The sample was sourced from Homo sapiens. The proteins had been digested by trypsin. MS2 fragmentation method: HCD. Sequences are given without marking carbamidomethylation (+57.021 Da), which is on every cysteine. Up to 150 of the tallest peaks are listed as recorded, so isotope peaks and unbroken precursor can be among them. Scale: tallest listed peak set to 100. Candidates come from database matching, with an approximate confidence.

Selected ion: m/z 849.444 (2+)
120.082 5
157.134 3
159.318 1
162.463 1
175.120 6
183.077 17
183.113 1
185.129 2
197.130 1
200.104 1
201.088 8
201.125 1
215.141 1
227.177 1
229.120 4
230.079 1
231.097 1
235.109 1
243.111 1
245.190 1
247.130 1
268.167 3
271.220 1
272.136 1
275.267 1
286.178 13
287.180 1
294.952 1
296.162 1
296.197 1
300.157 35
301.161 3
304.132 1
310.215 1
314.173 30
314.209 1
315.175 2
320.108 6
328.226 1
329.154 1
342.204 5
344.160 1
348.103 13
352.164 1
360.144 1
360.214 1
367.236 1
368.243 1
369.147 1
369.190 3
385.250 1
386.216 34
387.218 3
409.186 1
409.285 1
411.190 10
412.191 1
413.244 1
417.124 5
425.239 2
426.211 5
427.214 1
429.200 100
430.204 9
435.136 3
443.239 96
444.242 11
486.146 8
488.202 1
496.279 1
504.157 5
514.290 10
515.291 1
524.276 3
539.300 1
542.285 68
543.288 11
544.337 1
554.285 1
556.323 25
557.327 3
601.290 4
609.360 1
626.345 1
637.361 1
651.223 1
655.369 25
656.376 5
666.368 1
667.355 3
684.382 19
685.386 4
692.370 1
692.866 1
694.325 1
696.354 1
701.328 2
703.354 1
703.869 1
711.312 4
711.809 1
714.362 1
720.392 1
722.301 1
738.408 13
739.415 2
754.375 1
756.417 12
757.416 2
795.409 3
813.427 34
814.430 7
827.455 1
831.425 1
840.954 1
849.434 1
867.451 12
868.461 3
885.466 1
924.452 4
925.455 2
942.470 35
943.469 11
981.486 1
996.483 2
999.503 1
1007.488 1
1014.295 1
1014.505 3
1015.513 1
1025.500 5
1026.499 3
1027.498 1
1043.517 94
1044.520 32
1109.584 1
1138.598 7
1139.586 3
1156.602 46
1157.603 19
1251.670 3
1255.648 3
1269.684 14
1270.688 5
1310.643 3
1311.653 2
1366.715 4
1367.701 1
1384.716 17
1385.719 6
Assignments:
b4	429.200
y4	443.239
y9	1043.517
b5	542.285
y10	1156.602
ALD internal	300.157
y8	942.470
y7	813.427
y3	386.216
y9 isotope	1044.520
b3	314.173
y5	556.323
b6	655.369
y6	684.382
y10 isotope	1157.603
y12	1384.716
b2-H2O	183.077
y11	1269.684
b7-H2O	738.408
a3	286.178
b8-H2O	867.451
b7	756.417
y8 isotope	943.469
y4 isotope	444.242
b5 isotope	543.288
b4-H2O	411.190
a5	514.290
b4 isotope	430.204
b2	201.088
y10-H2O	1138.598
y7 isotope	814.430
y1	175.120
y12 isotope	1385.719
b6 isotope	656.376
y11 isotope	1270.688
y9-H2O	1025.500
y4-NH3	426.211
LDL internal	342.204
y8-H2O	924.452
y6 isotope	685.386
LD internal	229.120
y12-H2O	1366.715
y3-NH3	369.190
y3 isotope	387.218
b5-H2O	524.276
y5 isotope	557.327
y6-NH3	667.355
y9-H2O isotope	1026.499
b11	1255.648
y7-H2O	795.409
b9	1014.505
AL-CO internal	157.134
ALD internal isotope	301.161
IGP internal	268.167
y11-H2O	1251.670
b8-H2O isotope	868.461
AL internal	185.129
b3 isotope	315.175
y8-H2O isotope	925.455
b7 isotope	757.416
b7-H2O isotope	739.415
y5-NH3	539.300
b3-H2O	296.162
ALDL internal	413.244
y12++	692.866
b8	885.466
TEEQ internal	488.202
y11-H2O++	626.345
y9-H2O 2nd isotope	1027.498
b4-H2O isotope	412.191
b6-H2O	637.361
LD-CO internal	201.125
b9 isotope	1015.513
LT-H2O internal	197.130
LLT internal	328.226
y2-NH3	272.136
a5 isotope	515.291
a3 isotope	287.180
y4-NH3 isotope	427.214
LLT-H2O internal	310.215
LT internal	215.141
TEE internal	360.144
TE internal	231.097
LL internal	227.177
Top candidate: [Acetyl]-SALDLLTEEQIGPNR (firm)
Modified residues: acetylation on the N-terminus | Molecular formula: C72H120N20O27 | Calculated mass: 1696.8632 Da | Cleavages seen: 12 of 14 | Protein's organism: Homo sapiens | Precursor neutral mass: 1696.873 Da